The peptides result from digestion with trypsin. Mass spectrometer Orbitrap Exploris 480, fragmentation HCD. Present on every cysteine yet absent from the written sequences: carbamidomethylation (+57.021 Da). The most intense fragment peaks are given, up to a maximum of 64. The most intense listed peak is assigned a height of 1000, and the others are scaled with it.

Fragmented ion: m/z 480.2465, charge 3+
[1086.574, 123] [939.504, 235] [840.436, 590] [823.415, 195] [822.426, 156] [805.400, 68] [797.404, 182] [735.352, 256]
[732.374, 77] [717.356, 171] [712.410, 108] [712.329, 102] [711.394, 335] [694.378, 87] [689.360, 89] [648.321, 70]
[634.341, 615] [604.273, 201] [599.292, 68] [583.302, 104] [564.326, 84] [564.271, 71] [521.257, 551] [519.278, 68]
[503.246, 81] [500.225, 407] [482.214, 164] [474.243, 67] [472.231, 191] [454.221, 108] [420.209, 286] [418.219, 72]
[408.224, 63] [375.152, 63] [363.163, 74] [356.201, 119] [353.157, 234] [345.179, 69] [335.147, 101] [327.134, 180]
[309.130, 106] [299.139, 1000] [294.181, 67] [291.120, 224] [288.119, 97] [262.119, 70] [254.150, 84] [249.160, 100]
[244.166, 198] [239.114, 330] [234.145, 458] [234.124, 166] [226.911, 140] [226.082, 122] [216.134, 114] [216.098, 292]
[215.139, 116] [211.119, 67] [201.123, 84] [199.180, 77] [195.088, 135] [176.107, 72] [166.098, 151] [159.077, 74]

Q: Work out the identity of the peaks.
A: y2 294.18, y3 408.22, y4 564.33, y5 711.39, y5²⁺ 356.20, y6 840.44, y7 939.50, y8 1086.57, b2 239.11, b3 353.16, b4 500.23, b5 599.29, y6-H2O 822.43, y6-NH3 823.42, b3-H2O 335.15, b4-H2O 482.21, b9-H2O²⁺ 564.27, a2 211.12, a4 472.23, precursor-H2O³⁺ 474.24, int. TNF 363.16, int. FRN 418.22

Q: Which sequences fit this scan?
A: HTNFVEFRNFK
Probability correct: 99%

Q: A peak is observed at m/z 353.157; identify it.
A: The peak at m/z 353.157 belongs to b3, i.e. the first 3 residues (HTN), charge 1+.

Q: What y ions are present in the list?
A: y2, y3, y4, y5, y6, y7 and y8.

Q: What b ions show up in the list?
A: b2, b3, b4 and b5.

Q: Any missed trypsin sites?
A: The sequence shows 1: after R8.